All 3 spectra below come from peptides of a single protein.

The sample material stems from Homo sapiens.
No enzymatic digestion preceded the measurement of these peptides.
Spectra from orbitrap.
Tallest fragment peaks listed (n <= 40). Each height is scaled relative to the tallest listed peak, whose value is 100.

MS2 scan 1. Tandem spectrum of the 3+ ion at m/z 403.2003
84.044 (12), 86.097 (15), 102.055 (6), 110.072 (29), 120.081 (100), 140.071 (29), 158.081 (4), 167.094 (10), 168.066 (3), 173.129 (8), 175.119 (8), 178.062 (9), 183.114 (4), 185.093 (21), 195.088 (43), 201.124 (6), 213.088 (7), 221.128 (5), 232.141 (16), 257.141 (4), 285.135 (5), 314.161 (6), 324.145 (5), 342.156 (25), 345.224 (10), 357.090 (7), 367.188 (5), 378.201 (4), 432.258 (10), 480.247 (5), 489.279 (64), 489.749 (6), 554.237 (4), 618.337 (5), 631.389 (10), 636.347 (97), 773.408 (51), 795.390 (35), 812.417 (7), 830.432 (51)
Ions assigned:
- 175.119: y1
- 232.141: y2
- 345.224: y3
- 432.258: y4
- 489.279: y5
- 636.347: y6
- 773.408: y7
- 830.432: y8
- 618.337: y6-H2O
- 378.201: y7-H2O++
- 812.417: y8-H2O
- 480.247: y9-H2O++
- 213.088: b2-H2O
- 554.237: b5-H2O
- 102.055: a1
- 167.094: GH-CO internal
- 173.129: SL-CO internal
- 183.114: SL-H2O internal
- 195.088: GH internal
- 201.124: SL internal
- 257.141: HF-CO internal
- 285.135: HF internal
- 342.156: FGH internal
- 84.044: E-H2O immonium
- 86.097: L/I immonium
- 110.072: H immonium
- 120.081: F immonium
Sequence: ETFGHFGSLGR
Chance of being right: 0.99

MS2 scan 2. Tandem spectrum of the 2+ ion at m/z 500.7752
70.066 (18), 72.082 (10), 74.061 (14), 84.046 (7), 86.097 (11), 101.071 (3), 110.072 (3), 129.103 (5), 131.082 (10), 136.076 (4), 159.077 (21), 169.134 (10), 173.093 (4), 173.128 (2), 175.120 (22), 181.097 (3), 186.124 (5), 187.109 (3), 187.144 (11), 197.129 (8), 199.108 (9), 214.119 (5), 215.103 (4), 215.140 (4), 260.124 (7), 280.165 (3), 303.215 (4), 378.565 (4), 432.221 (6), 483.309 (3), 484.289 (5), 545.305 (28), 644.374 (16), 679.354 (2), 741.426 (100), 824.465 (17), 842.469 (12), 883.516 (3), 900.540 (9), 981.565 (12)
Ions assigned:
- 175.120: y1
- 432.221: y3
- 545.305: y4
- 644.374: y5
- 741.426: y6
- 842.469: y7
- 159.077: b2
- 260.124: b3
- 824.465: y7-H2O
- 131.082: a2
- 169.134: PV-CO internal
- 173.093: AT internal
- 181.097: TP-H2O internal
- 197.129: PV internal
- 199.108: TP internal
- 70.066: P immonium
- 72.082: V immonium
- 74.061: T immonium
- 84.046: E-H2O immonium
- 86.097: L/I immonium
- 101.071: Q immonium
Sequence: SATPVLQER
Chance of being right: 0.99

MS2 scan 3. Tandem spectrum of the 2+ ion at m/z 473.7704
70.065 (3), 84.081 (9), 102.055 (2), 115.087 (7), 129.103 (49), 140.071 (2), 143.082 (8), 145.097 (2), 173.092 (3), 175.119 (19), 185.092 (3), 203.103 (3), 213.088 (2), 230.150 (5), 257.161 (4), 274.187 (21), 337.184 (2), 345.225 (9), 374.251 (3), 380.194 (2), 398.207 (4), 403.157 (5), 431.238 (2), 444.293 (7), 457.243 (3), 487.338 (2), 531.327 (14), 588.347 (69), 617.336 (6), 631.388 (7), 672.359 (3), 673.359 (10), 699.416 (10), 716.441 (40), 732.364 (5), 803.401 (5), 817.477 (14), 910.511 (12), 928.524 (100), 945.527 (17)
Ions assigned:
- 175.119: y1
- 274.187: y2
- 345.225: y3
- 444.293: y4
- 531.327: y5
- 588.347: y6
- 716.441: y7
- 673.359: b7
- 337.184: b7++
- 257.161: y2-NH3
- 699.416: y7-NH3
- 213.088: b2-H2O
- 398.207: b4-H2O
- 102.055: a1
- 203.103: a2
- 230.150: TK internal
- 84.081: K-NH3 immonium
Sequence: ETKGSVAVR
Chance of being right: 0.99

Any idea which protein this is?
Probable RNA-binding protein 19 (RBM19, Q9Y4C8).

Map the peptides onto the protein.
SATPVLQER (248-256), ETKGSVAVR (543-551), ETFGHFGSLGR (605-615).

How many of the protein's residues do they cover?
The coverage comes to 29 of 960 residues, or 3%.